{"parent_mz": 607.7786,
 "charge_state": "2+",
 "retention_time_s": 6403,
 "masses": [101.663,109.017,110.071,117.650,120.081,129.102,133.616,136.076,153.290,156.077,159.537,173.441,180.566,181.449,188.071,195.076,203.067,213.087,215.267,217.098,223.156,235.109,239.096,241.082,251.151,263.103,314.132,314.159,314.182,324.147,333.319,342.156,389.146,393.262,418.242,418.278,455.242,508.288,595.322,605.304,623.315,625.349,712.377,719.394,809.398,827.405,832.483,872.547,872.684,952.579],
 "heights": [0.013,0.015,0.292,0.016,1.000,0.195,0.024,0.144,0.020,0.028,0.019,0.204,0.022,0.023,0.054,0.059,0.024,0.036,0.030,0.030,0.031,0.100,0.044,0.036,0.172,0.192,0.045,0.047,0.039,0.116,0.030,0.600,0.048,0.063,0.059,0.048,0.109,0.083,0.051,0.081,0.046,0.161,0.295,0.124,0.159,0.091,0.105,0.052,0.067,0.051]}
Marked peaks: {"342.156": "y(2) +HW", "455.242": "y(3) +L", "625.349": "y(5) +GL", "712.377": "y(6) +S", "827.405": "y(7) +D", "241.082": "b(2) +[Gln->pyro-Glu]-QE", "324.147": "y(2)-18", "809.398": "y(7)-18", "213.087": "a(2)", "203.067": "int(DS)", "223.156": "int(LH-28)", "235.109": "int(FD-28)", "251.151": "int(LH)", "263.103": "int(FD)", "110.071": "H immonium", "120.081": "F immonium"}
Best candidate: [Gln->pyro-Glu]-QEFDSGLLHW
Confidence in the match: firm
Other candidates: -
Modified residues: cyclisation to pyroglutamate on the N-terminus
Calculated mass: 1213.5404 Da
Precursor mass error: +1.9 ppm
Explained intensity: 63%
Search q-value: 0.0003
Protein: AT-rich interactive domain-containing protein 1A (ARID1A, O14497)
Organism: Homo sapiens
Observed mass: 1213.543 Da

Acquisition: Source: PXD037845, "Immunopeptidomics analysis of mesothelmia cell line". The sample was sourced from Homo sapiens. Measurement was carried out with no protease digestion. The mass spectrometer used for acquisition was Orbitrap Fusion.